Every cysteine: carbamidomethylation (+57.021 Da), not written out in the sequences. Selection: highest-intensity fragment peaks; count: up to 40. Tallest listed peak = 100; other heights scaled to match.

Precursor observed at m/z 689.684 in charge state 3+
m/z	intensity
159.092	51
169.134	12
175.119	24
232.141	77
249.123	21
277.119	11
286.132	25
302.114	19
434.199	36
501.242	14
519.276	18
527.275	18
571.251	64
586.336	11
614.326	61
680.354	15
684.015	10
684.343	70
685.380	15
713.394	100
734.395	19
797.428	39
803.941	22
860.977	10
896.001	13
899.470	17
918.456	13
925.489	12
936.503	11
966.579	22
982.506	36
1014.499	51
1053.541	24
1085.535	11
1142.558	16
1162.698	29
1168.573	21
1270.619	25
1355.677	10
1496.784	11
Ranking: {"GRESAIVWDAGQLLHSDGR": "99%"}
Modified residues: none; Molecular formula: C88H139N29O29; Monoisotopic mass: 2066.0293 Da; Cleavages seen: 13 of 18; Source protein: Aminoglycoside phosphotransferase domain-containing protein (FRAAL4141, Q0RI88); Order not shown by the fragments: G1-A5, S16-D17
Fragment annotation:
159.092  Imm-W
175.119  y1
232.141  y2
286.132  y5^2+
302.114  int. WD
434.199  y4
501.242  b5
527.275  y10^2+
614.326  b6
684.343  y6
713.394  b7
797.428  y7
899.470  b8
918.456  b17^2+
925.489  y8
982.506  y9
1014.499  b9
1053.541  y10
1085.535  b10
1142.558  b11
1168.573  y11
1270.619  b12
1496.784  b14

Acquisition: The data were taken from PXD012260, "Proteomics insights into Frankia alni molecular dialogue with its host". organism=Frankia alni ACN14a. Sample conditions: strain: ACN14a. Proteolysis was carried out with trypsin. Mass spectrometer used: Q Exactive.